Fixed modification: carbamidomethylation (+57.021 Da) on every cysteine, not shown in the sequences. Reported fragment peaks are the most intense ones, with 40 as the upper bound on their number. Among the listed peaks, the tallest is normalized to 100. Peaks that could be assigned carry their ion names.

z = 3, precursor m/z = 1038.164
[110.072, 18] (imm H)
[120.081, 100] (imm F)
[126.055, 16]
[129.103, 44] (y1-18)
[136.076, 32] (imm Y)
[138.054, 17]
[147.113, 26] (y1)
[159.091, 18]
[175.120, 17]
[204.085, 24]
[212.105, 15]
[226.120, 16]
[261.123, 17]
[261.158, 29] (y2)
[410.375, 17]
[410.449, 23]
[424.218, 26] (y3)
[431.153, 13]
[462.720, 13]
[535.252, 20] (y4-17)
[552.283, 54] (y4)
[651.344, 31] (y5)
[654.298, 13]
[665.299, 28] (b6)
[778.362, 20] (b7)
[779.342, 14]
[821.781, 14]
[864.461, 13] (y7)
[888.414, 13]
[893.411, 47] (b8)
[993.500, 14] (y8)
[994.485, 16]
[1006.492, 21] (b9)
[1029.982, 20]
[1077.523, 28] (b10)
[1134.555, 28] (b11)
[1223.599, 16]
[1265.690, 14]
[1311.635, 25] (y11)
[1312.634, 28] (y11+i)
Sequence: IDHTN[Ammonia-loss]TLDLAGFFSNTAGNFENVVQYNK
Match probability: 65%
Could also be: -

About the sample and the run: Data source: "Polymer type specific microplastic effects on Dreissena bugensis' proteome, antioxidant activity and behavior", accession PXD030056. Material from Dreissena rostriformis bugensis was analysed. The sample: material: digestive gland. For digestion, trypsin was used. Instrument used: Q Exactive HF-X.